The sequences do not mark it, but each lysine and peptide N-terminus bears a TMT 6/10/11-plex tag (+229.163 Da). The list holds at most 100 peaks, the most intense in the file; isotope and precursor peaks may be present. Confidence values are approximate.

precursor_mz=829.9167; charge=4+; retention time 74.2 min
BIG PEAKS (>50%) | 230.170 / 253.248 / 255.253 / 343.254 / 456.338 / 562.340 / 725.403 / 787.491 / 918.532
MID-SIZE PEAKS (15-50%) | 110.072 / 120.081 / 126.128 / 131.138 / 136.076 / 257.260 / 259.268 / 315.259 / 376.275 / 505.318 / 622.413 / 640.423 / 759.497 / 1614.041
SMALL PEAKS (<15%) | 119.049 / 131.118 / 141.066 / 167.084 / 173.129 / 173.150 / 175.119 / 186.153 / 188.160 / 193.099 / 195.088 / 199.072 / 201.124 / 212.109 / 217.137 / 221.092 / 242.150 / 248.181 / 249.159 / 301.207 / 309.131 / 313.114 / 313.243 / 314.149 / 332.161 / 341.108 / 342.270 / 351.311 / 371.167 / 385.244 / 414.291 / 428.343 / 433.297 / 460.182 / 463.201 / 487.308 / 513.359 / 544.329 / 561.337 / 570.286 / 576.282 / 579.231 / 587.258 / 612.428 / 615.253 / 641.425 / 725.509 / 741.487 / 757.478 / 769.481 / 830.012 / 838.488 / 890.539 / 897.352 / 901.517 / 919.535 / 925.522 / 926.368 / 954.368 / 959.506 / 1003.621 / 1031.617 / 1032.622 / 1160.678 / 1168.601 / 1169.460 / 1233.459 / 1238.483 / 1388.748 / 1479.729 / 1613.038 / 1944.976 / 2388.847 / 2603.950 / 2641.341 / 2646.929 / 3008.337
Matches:
  IIPSFMIQGGDFTHGNGM[+15.9949]GGESIYGEK: 99%
Monoisotopic mass: 3315.6310 Da
Intensity explained: 75%
Bonds covered: 15 of 26
Protein's organism: Pisum sativum
Observed mass: 3315.638 Da
Residues whose order the peaks leave open: P3-S4, Q8-D11, F12-N16, G17-M18, G19-E21
What each peak is: 110.072 H immonium, 120.081 F immonium, 126.128 reporter, 131.138 reporter, 136.076 Y immonium, 173.129 int SI-CO, 193.099 int YG-CO, 195.088 int HG, 201.124 int SI, 221.092 int YG, 230.170 intact tag, 242.150 int IQ, 309.131 int HGN, 314.149 int PSF-H2O, 315.259 a1, 332.161 int PSF, 343.254 b1, 376.275 y1, 428.343 a2, 456.338 b2, 463.201 int PSFM, 487.308 y2-H2O, 505.318 y2, 544.329 y3-H2O, 562.340 y3, 576.282 int PSFMI, 612.428 a4, 622.413 b4-H2O, 640.423 b4, 641.425 b4 isotope, 725.403 y4, 759.497 a5, 769.481 b5-H2O, 787.491 b5, 838.488 y5, 890.539 a6, 918.532 b6, 919.535 b6 isotope, 925.522 y6, 1003.621 a7, 1031.617 b7, 1032.622 b7 isotope, 1168.601 y9, 1388.748 b11, 1479.729 y13-CH4SO, 1944.976 b16

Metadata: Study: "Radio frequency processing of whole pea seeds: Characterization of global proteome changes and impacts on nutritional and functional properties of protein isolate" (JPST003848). The sample analysed here came from Lathyrus oleraceus subsp. oleraceus. The sample: material: seed protein isolate. The sample was digested using trypsin. Instrument | Q Exactive.